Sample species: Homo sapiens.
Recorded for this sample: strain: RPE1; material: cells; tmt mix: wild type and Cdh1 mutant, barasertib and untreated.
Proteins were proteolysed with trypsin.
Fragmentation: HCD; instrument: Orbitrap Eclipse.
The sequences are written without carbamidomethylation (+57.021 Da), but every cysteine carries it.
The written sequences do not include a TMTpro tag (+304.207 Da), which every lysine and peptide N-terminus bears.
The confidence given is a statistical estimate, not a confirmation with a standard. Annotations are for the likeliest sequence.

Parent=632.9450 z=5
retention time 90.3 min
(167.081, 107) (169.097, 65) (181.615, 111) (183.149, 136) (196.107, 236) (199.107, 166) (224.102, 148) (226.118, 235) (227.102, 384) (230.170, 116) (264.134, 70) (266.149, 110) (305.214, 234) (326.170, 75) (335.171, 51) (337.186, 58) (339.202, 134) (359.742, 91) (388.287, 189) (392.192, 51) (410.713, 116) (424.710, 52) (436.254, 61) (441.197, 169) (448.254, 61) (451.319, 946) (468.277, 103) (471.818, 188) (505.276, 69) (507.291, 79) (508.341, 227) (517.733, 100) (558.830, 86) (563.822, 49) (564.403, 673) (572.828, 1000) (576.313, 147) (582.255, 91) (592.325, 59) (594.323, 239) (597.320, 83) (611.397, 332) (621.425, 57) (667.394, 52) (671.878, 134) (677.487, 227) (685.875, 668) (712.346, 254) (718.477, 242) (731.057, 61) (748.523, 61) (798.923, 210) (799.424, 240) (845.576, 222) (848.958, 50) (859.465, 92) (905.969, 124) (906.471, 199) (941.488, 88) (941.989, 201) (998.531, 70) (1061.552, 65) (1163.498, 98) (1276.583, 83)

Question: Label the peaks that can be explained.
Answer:
451.319,y1
564.403,y2
677.487,y3
748.523,y4
845.576,y5
471.818,y6^2
468.277,b1
597.320,b2
712.346,b3
572.828,b4^2
685.875,b6^2
798.923,b8^2
905.969,b10^2
941.488,b11^2
563.822,b4-H2O^2
169.097,int PA
199.107,int PE-CO
227.102,int PE
266.149,int PPA
326.170,int PEV
441.197,int PEVD
305.214,cleaved tag
799.424,b8^2 iso1
906.471,b10^2 iso1

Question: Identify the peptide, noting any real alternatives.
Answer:
#1 YEDKPEPEVDALGS[Phospho]PPALLK: 99%